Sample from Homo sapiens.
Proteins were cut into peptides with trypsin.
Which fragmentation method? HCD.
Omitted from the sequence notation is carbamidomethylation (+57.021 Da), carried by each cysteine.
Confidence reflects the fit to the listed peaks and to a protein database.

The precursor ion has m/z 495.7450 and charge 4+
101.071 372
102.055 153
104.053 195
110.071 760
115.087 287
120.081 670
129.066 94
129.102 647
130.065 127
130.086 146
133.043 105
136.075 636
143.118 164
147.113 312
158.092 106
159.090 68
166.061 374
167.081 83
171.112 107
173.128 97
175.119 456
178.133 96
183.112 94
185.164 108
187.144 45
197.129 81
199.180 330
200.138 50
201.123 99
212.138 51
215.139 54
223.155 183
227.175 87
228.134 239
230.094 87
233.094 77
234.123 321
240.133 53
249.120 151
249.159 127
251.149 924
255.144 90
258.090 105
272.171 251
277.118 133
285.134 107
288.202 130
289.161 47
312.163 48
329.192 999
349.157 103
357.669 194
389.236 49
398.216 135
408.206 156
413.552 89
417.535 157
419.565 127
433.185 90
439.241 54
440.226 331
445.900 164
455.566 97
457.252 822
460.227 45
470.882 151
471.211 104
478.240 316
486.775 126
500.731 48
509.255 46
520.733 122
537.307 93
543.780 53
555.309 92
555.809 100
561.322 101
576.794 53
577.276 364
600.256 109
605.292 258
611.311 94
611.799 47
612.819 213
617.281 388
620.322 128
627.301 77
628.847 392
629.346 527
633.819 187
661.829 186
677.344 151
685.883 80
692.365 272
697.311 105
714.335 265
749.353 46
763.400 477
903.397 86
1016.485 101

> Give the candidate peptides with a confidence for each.
- LHFEMTHKEIPCQGPR - near certain, 99%

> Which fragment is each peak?
immonium Q (101.071) | immonium E (102.055) | immonium M (104.053) | immonium H (110.071) | immonium F (120.081) | immonium C(cam) (133.043) | y1-NH3 (158.092) | y1 (175.119) | a2 (223.155) | int PC-CO (230.094) | int MT (233.094) | b2 (251.149) | y2-NH3 (255.144) | int PC (258.090) | y2 (272.171) | int FE (277.118) | int HF (285.134) | y3-NH3 (312.163) | y3 (329.192) | y6-NH3++ (349.157) | y6++ (357.669) | b3 (398.216) | y4-H2O (439.241) | y4-NH3 (440.226) | y4 (457.252) | b4-H2O (509.255) | b9++ (577.276) | y5-NH3 (600.256) | y10++ (611.311) | y5 (617.281) | b10++ (633.819) | y11++ (661.829) | y6-NH3 (697.311) | y6 (714.335)

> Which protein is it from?
A-kinase anchor protein 3 (AKAP3, O75969), residues 97 to 112.

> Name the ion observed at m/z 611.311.
m/z: 611.311 | Ion: y10++ | Description: the last 10 residues (HKEIPCQGPR), charge 2+

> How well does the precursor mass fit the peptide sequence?
Calculation gives m/z 495.7449, hence an error of +0.2 ppm.